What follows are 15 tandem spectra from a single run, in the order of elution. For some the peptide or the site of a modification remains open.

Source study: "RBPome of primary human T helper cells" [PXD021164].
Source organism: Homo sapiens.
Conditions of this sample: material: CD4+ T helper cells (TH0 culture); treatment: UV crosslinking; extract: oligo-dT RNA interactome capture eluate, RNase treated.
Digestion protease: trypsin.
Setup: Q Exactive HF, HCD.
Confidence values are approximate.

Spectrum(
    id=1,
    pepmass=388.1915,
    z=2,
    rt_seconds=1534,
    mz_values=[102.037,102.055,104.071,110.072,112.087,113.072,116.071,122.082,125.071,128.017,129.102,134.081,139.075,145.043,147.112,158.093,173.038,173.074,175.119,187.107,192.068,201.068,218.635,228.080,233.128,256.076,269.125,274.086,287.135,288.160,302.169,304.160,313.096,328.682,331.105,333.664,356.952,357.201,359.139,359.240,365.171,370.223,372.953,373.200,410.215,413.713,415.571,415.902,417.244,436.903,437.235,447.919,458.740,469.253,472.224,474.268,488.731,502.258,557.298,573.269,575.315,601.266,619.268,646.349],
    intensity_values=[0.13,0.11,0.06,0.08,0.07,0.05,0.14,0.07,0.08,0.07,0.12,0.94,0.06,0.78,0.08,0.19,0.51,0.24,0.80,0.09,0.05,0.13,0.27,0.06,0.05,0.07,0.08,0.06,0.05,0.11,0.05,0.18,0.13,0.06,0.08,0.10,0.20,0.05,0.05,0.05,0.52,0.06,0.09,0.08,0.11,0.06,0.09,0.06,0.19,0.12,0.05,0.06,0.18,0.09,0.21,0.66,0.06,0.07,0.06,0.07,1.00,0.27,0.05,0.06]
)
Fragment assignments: no assignments
Potential peptides: not identified
Neutral mass: 774.368 Da

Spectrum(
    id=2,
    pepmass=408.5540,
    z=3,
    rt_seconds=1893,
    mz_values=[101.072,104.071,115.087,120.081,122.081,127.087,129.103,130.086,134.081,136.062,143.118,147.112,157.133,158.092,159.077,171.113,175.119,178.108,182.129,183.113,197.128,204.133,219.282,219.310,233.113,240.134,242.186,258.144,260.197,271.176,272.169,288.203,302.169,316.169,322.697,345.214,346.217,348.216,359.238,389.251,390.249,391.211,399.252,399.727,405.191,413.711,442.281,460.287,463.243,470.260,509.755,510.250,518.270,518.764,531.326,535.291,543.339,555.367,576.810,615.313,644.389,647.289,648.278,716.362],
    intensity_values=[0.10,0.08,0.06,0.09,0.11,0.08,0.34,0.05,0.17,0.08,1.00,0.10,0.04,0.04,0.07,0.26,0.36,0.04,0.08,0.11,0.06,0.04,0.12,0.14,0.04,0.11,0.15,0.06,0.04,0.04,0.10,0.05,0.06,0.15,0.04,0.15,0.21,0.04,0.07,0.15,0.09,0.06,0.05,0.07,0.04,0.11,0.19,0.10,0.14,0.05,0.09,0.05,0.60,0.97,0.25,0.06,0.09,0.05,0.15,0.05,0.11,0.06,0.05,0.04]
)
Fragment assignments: y1 +R 175.119; y2 +L 288.203; y3 +T 389.251; y6 2+ +H[+57.0215]QD 413.711; y7 2+ +V 463.243; y9 2+ +VQ 576.810; b2 +AV 171.113; y1-NH3 158.092; y5-NH3 615.313; y8-H2O 2+ 518.270; y8-NH3 2+ 518.764; a2 143.118; a3 271.176; Q immonium 101.072
Potential peptides:
  AVQVH[+57.0215]QDTLR, probability 70%
  something unlisted, probability 30%
Neutral mass: 1222.640 Da

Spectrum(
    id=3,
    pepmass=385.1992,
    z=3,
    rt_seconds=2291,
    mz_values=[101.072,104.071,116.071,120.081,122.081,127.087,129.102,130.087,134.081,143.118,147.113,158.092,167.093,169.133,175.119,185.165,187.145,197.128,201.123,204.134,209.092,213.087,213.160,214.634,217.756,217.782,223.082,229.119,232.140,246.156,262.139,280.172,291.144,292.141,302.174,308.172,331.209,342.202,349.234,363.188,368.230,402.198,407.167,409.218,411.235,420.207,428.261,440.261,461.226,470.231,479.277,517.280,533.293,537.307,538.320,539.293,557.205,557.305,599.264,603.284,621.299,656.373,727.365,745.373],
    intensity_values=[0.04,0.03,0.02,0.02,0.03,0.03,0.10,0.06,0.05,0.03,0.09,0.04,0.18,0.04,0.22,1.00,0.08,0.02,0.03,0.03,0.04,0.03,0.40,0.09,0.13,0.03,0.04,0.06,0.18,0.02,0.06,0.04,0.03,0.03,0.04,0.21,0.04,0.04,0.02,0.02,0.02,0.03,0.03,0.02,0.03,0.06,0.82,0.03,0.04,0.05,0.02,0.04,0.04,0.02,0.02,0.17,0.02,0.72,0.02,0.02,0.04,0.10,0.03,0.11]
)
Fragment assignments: y1 +K 147.113; y2 +D 262.139; y3 +T 363.188; y4 +G 420.207; y5 +L 533.293; y7 +PD 745.373; y8 2+ +H[+57.0215] 470.231; b3 +TLH[+57.0215] 409.218; b5 +PD 621.299; y1-H2O 129.102; y1-NH3 130.087; y4-H2O 402.198; y7-H2O 727.365; y8-H2O 2+ 461.226; b2-H2O 197.128; b5-H2O 603.284; a2 187.145
Potential peptides:
  TLH[+57.0215]PDLGTDK, probability 40%
  something unlisted, probability 60%
Neutral mass: 1152.576 Da

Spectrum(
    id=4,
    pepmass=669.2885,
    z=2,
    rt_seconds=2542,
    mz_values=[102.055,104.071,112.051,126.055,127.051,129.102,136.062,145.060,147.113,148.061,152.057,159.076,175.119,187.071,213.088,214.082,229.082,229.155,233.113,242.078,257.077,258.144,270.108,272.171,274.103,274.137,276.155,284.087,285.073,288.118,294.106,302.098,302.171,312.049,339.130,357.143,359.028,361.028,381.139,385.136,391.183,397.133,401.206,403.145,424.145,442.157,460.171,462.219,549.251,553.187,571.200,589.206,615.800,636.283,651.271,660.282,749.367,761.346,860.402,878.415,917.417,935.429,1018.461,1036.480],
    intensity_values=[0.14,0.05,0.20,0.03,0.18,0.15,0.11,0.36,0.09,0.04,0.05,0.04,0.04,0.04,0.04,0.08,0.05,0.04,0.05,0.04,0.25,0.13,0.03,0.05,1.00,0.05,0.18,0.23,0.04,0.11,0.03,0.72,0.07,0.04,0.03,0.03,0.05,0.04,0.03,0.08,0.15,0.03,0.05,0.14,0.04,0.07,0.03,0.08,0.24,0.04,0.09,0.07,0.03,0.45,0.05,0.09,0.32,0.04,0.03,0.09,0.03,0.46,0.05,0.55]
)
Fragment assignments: y1 +K 147.113; y2 +E 276.155; y3 +D 391.183; y4 +A 462.219; y5 +S 549.251; y6 +S 636.283; y7 +L 749.367; y8 +E 878.415; y9 +G 935.429; y10 +T 1036.480; b2 +DE[+57.0215] 302.098; b3 +T 403.145; b4 +G 460.171; b5 +E 589.206; y1-H2O 129.102; y2-H2O 258.144; y8-H2O 860.402; y9-H2O 917.417; y10-H2O 1018.461; b2-H2O 284.087; b3-H2O 385.136; b4-H2O 442.157; b5-H2O 571.200; a2 274.103; precursor-H2O 2+ 660.282; int TG 159.076; int GE 187.071; int E[+57.0215]T-H2O 270.108; int E[+57.0215]T 288.118; E immonium 102.055
Potential peptides:
  DE[+57.0215]TGELSSADEK, probability 45%
  D[+57.0215]ETGELSSADEK, probability 20%
  [+57.0215]-DETGELSSADEK, probability 10%
  something unlisted, probability 25%
Positional isomers that this scan does not fully resolve.
Neutral mass: 1336.562 Da

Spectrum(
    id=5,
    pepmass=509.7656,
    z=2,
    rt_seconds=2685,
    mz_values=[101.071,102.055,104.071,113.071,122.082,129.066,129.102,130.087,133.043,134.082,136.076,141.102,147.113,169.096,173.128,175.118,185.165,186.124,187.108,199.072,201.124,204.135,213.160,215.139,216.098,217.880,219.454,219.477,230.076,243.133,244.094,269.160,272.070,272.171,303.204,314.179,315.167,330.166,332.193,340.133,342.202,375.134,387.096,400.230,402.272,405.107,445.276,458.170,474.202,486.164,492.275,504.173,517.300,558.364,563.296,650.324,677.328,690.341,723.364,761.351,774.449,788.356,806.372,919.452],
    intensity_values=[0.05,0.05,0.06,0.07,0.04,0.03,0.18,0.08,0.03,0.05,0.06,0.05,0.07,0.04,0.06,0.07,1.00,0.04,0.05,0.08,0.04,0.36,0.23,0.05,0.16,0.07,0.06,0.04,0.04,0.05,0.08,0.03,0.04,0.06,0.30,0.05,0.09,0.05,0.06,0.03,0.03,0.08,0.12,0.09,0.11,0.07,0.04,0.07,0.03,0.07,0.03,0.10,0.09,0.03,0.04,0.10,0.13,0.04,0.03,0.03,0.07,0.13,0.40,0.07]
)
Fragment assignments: no assignments
Potential peptides: unknown
Neutral mass: 1017.517 Da

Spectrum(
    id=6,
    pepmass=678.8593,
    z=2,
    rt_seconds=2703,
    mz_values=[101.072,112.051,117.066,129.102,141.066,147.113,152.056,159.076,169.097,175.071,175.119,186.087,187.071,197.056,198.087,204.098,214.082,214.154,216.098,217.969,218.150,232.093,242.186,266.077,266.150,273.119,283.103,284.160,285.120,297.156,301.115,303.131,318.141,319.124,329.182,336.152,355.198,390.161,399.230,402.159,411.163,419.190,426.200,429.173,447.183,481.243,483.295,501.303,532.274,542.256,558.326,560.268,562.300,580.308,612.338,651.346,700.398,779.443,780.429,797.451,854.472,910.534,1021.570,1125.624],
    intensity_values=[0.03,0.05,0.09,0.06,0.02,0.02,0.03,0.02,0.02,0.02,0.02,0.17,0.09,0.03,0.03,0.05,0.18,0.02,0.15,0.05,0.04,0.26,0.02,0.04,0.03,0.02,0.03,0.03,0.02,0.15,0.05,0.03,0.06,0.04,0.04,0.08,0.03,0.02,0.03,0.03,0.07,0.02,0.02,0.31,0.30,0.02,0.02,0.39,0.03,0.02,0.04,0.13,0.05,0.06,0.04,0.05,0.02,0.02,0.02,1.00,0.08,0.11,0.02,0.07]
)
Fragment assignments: y1 +K 147.113; y2 +A 218.150; y5 +PSV 501.303; y7 +AQ 700.398; y8 +P 797.451; y8 2+ 399.230; y9 +I 910.534; y11 +SQ 1125.624; b2 +[+57.0215]-SS 232.093; b3 +S 319.124; b4 +Q 447.183; b5 +I 560.268; y1-H2O 129.102; y5-H2O 483.295; y6-NH3 612.338; y8-H2O 779.443; y8-NH3 780.429; y10-NH3 1021.570; b2-H2O 214.082; b3-H2O 301.115; b4-H2O 429.173; b5-H2O 542.256; a1 117.066; a2 204.098; a4 419.190; a5 532.274; int PA 169.097; int SS 175.071; int SQ-H2O 198.087; int SQ 216.098; int PSV-H2O 266.150; int PSV 284.160; int SSQ-H2O 285.120; int PAQ 297.156; int SSQ 303.131; int SQI 329.182; int PSVA 355.198; int PAQPS 481.243; int PAQPSV 580.308; Q immonium 101.072
Potential peptides:
  [+57.0215]-SSSQIPAQPSVAK, probability 70%
  something unlisted, probability 30%
Neutral mass: 1355.704 Da

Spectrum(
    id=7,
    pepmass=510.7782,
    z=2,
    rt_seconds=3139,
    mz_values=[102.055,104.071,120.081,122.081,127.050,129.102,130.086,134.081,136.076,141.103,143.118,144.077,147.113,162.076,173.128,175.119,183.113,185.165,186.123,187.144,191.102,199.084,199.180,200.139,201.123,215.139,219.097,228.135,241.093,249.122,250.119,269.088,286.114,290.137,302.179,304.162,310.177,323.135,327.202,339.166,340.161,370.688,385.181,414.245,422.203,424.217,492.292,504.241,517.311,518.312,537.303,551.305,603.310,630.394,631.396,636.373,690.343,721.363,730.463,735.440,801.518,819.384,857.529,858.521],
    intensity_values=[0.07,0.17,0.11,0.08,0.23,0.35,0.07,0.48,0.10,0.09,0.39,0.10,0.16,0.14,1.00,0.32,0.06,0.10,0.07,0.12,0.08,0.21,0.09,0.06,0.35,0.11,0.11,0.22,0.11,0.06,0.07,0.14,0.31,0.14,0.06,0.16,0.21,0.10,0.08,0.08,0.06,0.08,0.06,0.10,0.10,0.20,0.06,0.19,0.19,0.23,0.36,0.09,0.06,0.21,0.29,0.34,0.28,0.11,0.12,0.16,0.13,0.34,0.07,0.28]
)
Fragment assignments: y1 +K 147.113; y2 +Y 310.177; y3 +N 424.217; y4 +I 537.303; y5 +V 636.373; y6 +V 735.440; b2 +[+57.0215]-NN 286.114; b3 +V 385.181; y1-H2O 129.102; y1-NH3 130.086; b2-NH3 269.088; a1 144.077; Y immonium 136.076
Potential peptides:
  [+57.0215]-NNVVINYK, probability 70%
  something unlisted, probability 30%
Neutral mass: 1019.542 Da

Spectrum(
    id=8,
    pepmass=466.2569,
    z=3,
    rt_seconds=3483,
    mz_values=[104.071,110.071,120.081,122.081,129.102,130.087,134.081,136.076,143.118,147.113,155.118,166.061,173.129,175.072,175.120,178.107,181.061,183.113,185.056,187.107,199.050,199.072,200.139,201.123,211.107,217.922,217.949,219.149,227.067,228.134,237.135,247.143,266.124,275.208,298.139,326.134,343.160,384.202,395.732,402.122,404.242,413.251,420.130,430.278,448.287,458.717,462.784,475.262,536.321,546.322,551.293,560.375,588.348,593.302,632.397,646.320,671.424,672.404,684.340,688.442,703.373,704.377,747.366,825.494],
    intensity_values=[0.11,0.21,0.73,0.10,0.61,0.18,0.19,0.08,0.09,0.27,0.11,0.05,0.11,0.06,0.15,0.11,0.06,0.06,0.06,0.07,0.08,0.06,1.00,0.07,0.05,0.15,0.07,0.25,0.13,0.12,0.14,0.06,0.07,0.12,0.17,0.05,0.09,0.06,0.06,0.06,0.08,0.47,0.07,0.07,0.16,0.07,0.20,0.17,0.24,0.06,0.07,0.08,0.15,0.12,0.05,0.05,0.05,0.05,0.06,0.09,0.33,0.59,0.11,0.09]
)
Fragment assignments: y1 +K 147.113; y2 +K 275.208; y5 +TAI 560.375; y6 +Q 688.442; y7 +H 825.494; y7 2+ 413.251; y8 2+ +V 462.784; y9 2+ +F 536.321; b2 +ED[-18.0106] 227.067; b3 +V 326.134; y1-H2O 129.102; y1-NH3 130.087; y7-H2O 2+ 404.242; a2 199.072; a3 298.139; int FVH 384.202; H immonium 110.071; F immonium 120.081
Potential peptides:
  ED[-18.0106]VFVHQTAIKK, probability 70%
  E[-18.0106]DVFVHQTAIKK, probability 20%
Positional isomers that this scan does not fully resolve.
Neutral mass: 1395.749 Da

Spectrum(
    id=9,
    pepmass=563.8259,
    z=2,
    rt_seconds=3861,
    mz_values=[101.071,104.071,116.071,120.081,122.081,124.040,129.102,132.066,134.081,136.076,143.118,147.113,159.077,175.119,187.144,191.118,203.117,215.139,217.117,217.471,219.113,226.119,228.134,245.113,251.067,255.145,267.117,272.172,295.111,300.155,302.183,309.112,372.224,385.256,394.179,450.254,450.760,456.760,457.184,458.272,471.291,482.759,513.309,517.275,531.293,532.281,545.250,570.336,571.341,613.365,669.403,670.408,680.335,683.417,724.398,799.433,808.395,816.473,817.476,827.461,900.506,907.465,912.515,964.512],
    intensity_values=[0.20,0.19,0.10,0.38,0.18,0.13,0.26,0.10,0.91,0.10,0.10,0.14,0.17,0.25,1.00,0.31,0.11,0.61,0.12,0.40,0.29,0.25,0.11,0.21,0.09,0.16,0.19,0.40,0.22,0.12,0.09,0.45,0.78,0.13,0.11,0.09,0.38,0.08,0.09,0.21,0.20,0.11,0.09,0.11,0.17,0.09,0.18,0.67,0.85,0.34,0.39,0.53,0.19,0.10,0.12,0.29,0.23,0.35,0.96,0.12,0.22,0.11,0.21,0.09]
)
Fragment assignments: y1 +K 147.113; y3 +PQ 372.224; y6 +AGL 613.365; y7 +E[+57.0215] 799.433; y8 +I 912.515; y8 2+ 456.760; y9 2+ +L 513.309; b2 +TL 215.139; y1-H2O 129.102; a2 187.144; Q immonium 101.071
Potential peptides:
  TLIE[+57.0215]AGLPQK, probability 90%
Molecular formula: C50H87N13O16; Mass error: -1.9 ppm; Protein match: Heterogeneous nuclear ribonucleoprotein R (HNRNPR, O43390); Taxon: Homo sapiens; Neutral mass: 1125.637 Da; Order taken from the database: A5-L7, P8-Q9

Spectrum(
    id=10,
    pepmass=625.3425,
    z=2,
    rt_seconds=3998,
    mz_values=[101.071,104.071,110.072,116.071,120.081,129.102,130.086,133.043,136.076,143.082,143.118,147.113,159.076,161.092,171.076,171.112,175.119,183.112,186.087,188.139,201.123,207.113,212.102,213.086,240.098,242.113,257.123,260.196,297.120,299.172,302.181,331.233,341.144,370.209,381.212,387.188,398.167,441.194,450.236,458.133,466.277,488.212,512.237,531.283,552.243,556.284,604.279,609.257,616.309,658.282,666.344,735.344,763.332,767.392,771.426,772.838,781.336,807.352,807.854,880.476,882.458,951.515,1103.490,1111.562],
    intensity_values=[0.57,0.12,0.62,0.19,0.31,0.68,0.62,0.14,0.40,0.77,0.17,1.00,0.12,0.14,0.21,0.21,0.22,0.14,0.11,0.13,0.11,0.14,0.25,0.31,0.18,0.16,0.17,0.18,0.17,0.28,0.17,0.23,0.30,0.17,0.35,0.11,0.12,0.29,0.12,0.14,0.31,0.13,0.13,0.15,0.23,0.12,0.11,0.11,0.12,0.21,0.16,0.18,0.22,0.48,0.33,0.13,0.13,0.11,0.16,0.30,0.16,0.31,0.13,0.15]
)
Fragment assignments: y1 +K 147.113; y3 +YA 381.212; y5 +E[+57.0215]V 666.344; y6 +T 767.392; y7 +L 880.476; y8 +A 951.515; b2 +LG 171.112; b3 +Q 299.172; b4 +A 370.209; y1-H2O 129.102; y1-NH3 130.086; y2-NH3 201.123; y9-H2O 2+ 531.283; a2 143.118; int GQA 257.123; int TE[+57.0215]V 387.188; Q immonium 101.071; Y immonium 136.076
Potential peptides:
  LGQALTE[+57.0215]VYAK, probability 75%
  something unlisted, probability 25%
Neutral mass: 1248.670 Da

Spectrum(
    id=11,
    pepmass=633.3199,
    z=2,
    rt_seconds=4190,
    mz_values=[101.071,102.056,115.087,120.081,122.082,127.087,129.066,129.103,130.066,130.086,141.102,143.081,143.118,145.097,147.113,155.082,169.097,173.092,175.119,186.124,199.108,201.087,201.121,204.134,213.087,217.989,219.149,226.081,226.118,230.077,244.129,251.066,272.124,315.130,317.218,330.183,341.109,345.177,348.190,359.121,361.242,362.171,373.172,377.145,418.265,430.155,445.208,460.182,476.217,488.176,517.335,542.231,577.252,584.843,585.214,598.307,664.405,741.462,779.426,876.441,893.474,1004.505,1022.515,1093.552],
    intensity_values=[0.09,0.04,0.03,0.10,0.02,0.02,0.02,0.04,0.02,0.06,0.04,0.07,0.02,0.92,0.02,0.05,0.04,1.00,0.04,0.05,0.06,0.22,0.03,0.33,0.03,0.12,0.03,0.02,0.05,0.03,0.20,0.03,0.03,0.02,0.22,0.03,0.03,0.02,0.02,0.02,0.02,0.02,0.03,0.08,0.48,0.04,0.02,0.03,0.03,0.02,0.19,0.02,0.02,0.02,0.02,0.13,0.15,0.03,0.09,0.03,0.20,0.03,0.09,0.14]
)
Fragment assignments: no assignments
Potential peptides: no reliable match
Neutral mass: 1264.625 Da

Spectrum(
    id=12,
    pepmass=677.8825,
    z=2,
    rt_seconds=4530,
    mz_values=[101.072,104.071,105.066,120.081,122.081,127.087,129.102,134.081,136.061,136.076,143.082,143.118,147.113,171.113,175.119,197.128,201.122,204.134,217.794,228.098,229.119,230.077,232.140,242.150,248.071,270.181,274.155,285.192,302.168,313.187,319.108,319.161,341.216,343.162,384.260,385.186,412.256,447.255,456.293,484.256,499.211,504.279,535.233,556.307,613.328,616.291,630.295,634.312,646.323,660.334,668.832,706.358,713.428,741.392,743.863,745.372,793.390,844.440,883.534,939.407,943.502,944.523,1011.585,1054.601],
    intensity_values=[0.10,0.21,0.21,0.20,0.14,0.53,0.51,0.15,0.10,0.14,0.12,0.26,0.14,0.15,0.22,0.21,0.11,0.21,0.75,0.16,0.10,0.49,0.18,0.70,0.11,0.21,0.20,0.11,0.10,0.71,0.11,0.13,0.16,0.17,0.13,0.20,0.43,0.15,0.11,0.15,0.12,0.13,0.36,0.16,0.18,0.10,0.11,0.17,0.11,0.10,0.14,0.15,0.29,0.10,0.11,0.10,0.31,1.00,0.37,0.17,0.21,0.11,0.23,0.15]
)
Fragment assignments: y1 +K 147.113; y2 +D[+57.0215] 319.161; y4 +SE 535.233; y5 +V 634.312; y7 +PL 844.440; y8 +V 943.502; b2 +AA 143.082; b3 +V 242.150; b4 +A 313.187; b5 +V 412.256; y1-H2O 129.102; y5-H2O 616.291; a4 285.192; a5 384.260; int VAV 270.181; int AVAV 341.216
Potential peptides:
  AAVAVVPLVSED[+57.0215]K, probability 70%
  something unlisted, probability 30%
Neutral mass: 1353.750 Da

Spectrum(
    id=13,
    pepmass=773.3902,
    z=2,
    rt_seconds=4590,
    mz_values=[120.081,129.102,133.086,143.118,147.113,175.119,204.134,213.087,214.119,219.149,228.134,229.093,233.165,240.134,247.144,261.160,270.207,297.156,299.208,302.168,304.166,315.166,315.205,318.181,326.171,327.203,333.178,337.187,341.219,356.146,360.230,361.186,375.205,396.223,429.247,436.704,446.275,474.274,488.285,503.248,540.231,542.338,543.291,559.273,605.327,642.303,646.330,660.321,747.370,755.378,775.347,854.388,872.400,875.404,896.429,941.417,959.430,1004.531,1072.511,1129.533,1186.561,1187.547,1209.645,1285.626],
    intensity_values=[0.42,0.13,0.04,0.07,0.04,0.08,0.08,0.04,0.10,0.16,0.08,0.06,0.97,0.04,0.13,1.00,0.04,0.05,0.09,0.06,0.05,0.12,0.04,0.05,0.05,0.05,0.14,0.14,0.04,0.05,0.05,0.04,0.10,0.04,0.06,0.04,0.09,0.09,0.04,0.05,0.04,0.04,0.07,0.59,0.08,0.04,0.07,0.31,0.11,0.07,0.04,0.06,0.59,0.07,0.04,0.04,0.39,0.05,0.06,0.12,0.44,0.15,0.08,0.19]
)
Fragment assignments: y1 +K 147.113; y2 +E[+57.0215] 333.178; y4 +PE 559.273; y5 +T 660.321; y6 +D 775.347; y7 +P 872.400; y7 2+ 436.704; y8 +S 959.430; y9 +L 1072.511; y10 +G 1129.533; y11 +G 1186.561; y12 +V 1285.626; b2 +IF 261.160; b3 +V 360.230; b5 +GG 474.274; y1-H2O 129.102; y2-H2O 315.166; y5-H2O 642.303; y7-H2O 854.388; y8-H2O 941.417; a2 233.165; a5 446.275; int PD 213.087; int VGG 214.119; int FV-CO 219.149; int GGL 228.134; int FV 247.144; int FVG 304.166; int VGGL 327.203; int FVGG 361.186; int PDTPE 540.231; F immonium 120.081
Potential peptides:
  IFVGGLSPDTPEE[+57.0215]K, probability 75%
  something unlisted, probability 25%
Neutral mass: 1544.766 Da

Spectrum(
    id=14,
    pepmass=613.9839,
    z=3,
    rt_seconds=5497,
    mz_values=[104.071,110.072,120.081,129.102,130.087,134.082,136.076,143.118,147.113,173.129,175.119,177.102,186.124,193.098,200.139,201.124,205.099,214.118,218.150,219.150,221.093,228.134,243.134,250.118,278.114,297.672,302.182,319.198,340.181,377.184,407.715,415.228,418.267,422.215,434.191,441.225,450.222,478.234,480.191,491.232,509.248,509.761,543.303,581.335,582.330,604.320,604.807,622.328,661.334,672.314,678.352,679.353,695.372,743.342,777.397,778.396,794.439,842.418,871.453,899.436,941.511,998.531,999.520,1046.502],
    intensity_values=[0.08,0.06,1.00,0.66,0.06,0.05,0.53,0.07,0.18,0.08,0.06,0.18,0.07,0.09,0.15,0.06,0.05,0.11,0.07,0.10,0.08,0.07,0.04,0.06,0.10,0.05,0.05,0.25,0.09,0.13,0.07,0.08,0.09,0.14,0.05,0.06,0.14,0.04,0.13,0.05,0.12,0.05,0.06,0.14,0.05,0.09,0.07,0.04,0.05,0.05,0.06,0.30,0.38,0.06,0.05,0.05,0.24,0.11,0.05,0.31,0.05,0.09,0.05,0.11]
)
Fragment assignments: y1 +K 147.113; y2 +A 218.150; y3 +T 319.198; y4 +V 418.267; y5 +Y 581.335; y6 +N 695.372; y7 +V 794.439; y8 +F 941.511; y9 +G 998.531; y14 2+ 778.396; b2 +[+57.0215]-VA 228.134; b4 +GH 422.215; b5 +S 509.248; b6 +L 622.328; b7 +G 679.353; b7 2+ 340.181; b8 +Y 842.418; b9 +G 899.436; b9 2+ 450.222; b10 +F 1046.502; y1-NH3 130.087; y2-NH3 201.124; y6-NH3 678.352; b5-H2O 491.232; b6-H2O 604.320; b7-H2O 661.334; a1 129.102; a2 200.139; int GF-CO 177.102; int VN-CO 186.124; int GY-CO 193.098; int GF 205.099; int VN 214.118; int GY 221.093; int NY-CO 250.118; int NY 278.114; int VNY 377.184; H immonium 110.072; F immonium 120.081; Y immonium 136.076
Potential peptides:
  [+57.0215]-VAGHSLGYGFVNYVTAK, probability 65%
  VAGH[+57.0215]SLGYGFVNYVTAK, probability 5%
  something unlisted, probability 30%
Positional isomers that this scan does not fully resolve.
Neutral mass: 1838.930 Da

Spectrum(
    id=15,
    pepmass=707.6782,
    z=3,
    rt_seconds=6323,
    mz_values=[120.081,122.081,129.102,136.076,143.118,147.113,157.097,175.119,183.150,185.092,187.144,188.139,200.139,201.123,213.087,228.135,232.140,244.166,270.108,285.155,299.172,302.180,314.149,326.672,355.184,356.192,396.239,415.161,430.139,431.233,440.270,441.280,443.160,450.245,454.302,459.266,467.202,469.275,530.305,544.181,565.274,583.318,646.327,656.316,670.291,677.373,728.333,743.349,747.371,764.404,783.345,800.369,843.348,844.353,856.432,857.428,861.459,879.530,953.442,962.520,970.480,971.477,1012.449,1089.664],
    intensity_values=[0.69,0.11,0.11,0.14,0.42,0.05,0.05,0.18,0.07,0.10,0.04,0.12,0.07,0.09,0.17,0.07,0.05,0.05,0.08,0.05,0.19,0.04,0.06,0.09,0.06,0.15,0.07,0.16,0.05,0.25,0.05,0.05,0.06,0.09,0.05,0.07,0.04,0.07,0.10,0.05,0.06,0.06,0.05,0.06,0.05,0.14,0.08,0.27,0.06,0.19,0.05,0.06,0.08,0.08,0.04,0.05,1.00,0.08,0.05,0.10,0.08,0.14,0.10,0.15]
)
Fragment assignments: y1 +R 175.119; y2 +G 232.140; y4 +NL 459.266; y5 +A 530.305; y6 +F 677.373; y7 +S 764.404; y8 +P 861.459; y8 2+ 431.233; b2 +[+57.0215]-LQ 299.172; b3 +G 356.192; b4 +I 469.275; b5 +N 583.318; b6 +C[+57.0215] 743.349; b7 +G 800.369; b9 +PD 1012.449; y7-NH3 747.371; b7-NH3 783.345; a1 143.118; a4 441.280; int PS-CO 157.097; int PS 185.092; int IN-CO 200.139; int PD 213.087; int IN 228.135; int GPD 270.108; int GIN 285.155; int C[+57.0215]GPD 430.139; F immonium 120.081
Potential peptides:
  [+57.0215]-LQGINC[+57.0215]GPDFTPSFANLGR, probability 70%
  something unlisted, probability 30%
Neutral mass: 2120.013 Da